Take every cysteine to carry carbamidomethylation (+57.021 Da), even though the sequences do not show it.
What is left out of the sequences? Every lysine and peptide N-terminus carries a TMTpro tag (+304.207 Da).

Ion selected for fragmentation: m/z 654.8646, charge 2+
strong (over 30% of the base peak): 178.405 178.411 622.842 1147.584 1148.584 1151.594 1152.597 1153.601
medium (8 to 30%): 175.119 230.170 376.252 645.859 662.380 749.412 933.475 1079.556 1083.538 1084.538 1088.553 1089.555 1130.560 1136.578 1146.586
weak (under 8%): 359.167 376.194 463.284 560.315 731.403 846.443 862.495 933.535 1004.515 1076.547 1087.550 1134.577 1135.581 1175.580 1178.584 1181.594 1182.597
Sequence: ASAQSLAGGSR
Reliability: highly likely
Molecular formula: C47[13C]7H94N16[15N]2O19
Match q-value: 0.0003
Protein: Tumor protein D53 (TPD52L1, Q16890)
Organism: Homo sapiens
Neutral mass: 1307.715 Da
Order not shown by the fragments: A3-Q4, G8-S10
Matched peaks: 933.475: y10; 376.252: b1; 749.412: b5; 175.119: y1; 645.859: precursor-H2O²⁺; 662.380: b4; 933.535: b7; 359.167: y4-NH3; 862.495: b6; 846.443: y9; 376.194: y4; 463.284: b2; 731.403: b5-H2O; 560.315: y6

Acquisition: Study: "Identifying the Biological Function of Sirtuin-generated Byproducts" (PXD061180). Species of origin: Homo sapiens. The sample: strain: HCT116; material: cell lysate; extract: soluble fraction after 48-58 °C heat gradient; multiplexed treatments: water control, O-acetyl-ADP-ribose, ADP-ribose, nicotinamide, NAD, AMP (1 mM each). Digestion was done with trypsin. Fragmentation was carried out by HCD, with Orbitrap Fusion Lumos as the instrument.